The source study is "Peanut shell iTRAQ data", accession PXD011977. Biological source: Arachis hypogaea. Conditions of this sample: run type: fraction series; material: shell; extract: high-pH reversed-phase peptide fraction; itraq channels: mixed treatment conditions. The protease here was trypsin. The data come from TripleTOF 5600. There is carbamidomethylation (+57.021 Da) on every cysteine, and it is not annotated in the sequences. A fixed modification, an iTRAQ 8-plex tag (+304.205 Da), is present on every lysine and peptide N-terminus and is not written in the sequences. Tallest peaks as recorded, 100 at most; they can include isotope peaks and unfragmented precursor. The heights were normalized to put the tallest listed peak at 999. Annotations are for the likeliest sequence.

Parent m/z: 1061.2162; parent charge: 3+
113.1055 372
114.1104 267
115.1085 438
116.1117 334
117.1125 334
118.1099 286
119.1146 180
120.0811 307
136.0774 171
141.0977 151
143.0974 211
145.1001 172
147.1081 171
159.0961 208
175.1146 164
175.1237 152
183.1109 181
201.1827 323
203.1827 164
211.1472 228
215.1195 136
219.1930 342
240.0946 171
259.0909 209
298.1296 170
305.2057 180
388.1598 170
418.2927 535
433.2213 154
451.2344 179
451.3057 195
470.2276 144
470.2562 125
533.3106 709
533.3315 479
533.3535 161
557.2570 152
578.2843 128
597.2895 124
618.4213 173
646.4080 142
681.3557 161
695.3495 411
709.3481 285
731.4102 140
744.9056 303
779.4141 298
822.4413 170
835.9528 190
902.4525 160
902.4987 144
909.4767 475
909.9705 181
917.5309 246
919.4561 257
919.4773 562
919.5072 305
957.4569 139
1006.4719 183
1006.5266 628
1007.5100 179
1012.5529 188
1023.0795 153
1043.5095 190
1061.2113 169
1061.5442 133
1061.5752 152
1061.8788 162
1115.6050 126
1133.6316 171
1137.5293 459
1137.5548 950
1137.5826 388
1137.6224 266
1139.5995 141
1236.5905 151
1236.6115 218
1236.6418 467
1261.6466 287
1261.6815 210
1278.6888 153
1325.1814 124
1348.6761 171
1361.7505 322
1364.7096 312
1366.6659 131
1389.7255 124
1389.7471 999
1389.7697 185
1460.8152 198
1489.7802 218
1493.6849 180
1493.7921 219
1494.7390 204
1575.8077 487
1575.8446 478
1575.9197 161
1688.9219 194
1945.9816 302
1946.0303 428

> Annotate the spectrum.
{"709.3481": "y5", "822.4413": "y6", "919.4773": "y7", "1006.5266": "y8", "1137.5548": "y9", "1236.6115": "y10", "1364.7096": "y11", "1325.1814": "y22++", "418.2927": "b1", "533.3315": "b2", "646.4080": "b3", "917.5309": "b5", "1133.6316": "b7", "1261.6815": "b8", "1389.7255": "b9", "744.9056": "b10++", "1575.8446": "b11", "1688.9219": "b12", "909.4767": "b13++", "1946.0303": "b14", "433.2213": "y3-NH3", "902.4525": "y7-NH3", "1115.6050": "b7-H2O", "779.4141": "b11-H2O++", "835.9528": "b12-H2O++", "618.4213": "a3", "113.1055": "reporter ion", "114.1104": "reporter ion", "115.1085": "reporter ion", "116.1117": "reporter ion", "117.1125": "reporter ion", "118.1099": "reporter ion", "119.1146": "reporter ion", "909.9705": "b13++ M+1"}

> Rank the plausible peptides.
#1 LDLRDESQQVSLEQVMSPIMQQFR	0.99

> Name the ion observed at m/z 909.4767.
m/z 909.4767 = b13++; the first 13 residues (LDLRDESQQVSLE), charge 2+.

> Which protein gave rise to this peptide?
Mitochondrial Rho GTPase (DS421_19g652850, A0A6B9V6X6), residues 129 to 152 (shared; other genes: 1).